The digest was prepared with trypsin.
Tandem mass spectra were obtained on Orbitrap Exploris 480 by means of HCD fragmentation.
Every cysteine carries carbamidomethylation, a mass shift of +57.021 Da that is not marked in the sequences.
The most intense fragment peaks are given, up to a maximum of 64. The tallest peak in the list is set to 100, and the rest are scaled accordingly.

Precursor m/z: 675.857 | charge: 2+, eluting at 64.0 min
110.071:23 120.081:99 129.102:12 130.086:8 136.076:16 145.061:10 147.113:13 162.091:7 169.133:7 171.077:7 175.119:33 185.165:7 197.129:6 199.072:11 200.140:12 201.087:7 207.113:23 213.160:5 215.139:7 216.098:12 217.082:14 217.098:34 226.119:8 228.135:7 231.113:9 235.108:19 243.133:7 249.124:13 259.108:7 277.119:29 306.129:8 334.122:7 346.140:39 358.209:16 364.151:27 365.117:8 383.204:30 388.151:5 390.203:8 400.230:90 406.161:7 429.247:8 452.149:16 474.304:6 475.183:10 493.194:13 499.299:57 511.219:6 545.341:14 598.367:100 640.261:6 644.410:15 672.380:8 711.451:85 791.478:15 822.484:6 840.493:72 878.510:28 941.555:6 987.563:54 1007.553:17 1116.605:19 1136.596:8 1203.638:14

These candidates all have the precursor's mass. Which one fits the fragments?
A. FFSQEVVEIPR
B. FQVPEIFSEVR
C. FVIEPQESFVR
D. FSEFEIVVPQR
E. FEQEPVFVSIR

Choice D (FSEFEIVVPQR). Matched b and y fragment ions: 2 for A, 2 for B, 3 for C, 13 for D and 4 for E.

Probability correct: 99%
Peak annotations: 120.081 F immonium | 169.133 internal VP-CO | 175.119 y1 | 185.165 internal IV-CO | 197.129 internal VP | 199.072 internal SE-H2O | 207.113 a2 | 213.160 internal IV | 215.139 internal EI-CO | 217.082 internal SE | 217.098 b2-H2O | 226.119 internal PQ | 235.108 b2 | 243.133 internal EI | 249.124 internal EF-CO | 259.108 internal EF-H2O | 277.119 internal EF | 346.140 b3-H2O | 364.151 b3 | 383.204 y3-NH3 | 388.151 internal EFE-H2O | 390.203 internal FEI | 400.230 y3 | 406.161 internal EFE | 493.194 internal SEFE | 499.299 y4 | 511.219 b4 | 598.367 y5 | 640.261 b5 | 711.451 y6 | 822.484 y7-H2O | 840.493 y7 | 987.563 y8 | 1116.605 y9 | 1203.638 y10